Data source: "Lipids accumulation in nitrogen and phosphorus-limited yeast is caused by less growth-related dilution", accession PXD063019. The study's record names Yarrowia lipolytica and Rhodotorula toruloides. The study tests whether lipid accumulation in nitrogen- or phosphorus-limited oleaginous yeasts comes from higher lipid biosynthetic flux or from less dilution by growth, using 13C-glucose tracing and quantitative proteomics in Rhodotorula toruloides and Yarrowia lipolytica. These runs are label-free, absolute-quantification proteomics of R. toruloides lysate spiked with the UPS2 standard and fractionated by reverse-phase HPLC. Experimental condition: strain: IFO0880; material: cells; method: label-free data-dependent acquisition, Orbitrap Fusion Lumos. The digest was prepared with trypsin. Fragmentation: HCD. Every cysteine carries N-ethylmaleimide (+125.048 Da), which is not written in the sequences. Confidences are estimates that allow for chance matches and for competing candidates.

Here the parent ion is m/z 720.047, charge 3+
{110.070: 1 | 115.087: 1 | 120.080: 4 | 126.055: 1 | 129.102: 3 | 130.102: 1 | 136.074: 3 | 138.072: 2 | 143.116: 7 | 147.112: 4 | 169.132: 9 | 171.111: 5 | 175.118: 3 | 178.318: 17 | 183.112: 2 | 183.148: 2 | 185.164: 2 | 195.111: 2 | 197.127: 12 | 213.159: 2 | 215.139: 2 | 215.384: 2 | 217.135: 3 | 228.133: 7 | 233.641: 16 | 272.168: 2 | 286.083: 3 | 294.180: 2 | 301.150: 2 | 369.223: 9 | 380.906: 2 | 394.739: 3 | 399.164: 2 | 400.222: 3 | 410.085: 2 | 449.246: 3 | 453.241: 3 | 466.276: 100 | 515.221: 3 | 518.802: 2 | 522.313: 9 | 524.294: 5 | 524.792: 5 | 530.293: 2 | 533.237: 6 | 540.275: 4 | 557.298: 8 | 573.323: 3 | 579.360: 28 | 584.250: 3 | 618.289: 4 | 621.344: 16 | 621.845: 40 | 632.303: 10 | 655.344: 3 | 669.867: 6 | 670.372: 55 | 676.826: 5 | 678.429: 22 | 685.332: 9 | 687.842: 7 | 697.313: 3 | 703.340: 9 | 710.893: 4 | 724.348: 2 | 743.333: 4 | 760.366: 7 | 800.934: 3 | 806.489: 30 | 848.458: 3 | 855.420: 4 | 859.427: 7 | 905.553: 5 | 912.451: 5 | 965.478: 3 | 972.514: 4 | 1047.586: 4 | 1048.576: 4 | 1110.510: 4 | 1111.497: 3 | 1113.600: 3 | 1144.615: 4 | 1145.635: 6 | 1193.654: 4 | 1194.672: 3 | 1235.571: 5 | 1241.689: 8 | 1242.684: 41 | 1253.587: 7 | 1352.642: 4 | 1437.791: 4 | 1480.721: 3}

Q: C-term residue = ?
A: Residue: arginine (R).

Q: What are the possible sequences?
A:
- AVAGTASYPFSSNVQVIPPPR	almost certain

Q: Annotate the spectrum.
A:
y4 466.28
y7 806.49
y5 579.36
y6 678.43
y4++ 233.64
int. PFSSNV 632.30
b8-H2O 703.34
y3 369.22
int. VQ 228.13
a2 143.12
b13 1253.59
int. PFSSN 533.24
b2 171.11
b13-H2O 1235.57
y8 905.55
y13-NH3++ 710.89
b14 1352.64
y11 1193.65
imm(F) 120.08
b7-H2O 540.28
y13 1437.79
b6-H2O 453.24
y4-NH3 449.25
b5 400.22
y1 175.12
b15 1480.72
imm(Y) 136.07
y14++ 800.93
b10 965.48
y2 272.17
int. VI 213.16
int. VI-CO 185.16
int. PP 195.11
int. SNV 301.15

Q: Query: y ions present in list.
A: y1, y2, y3, y4, y5, y6, y7, y8, y11, y13 and y14.

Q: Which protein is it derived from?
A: Putative 50s ribosomal protein l19 (FGENESH: predicted gene_6.330, A0A0K3CG46, Rhodotorula toruloides), residues 36 to 56 (other genes whose proteins hold it: 1).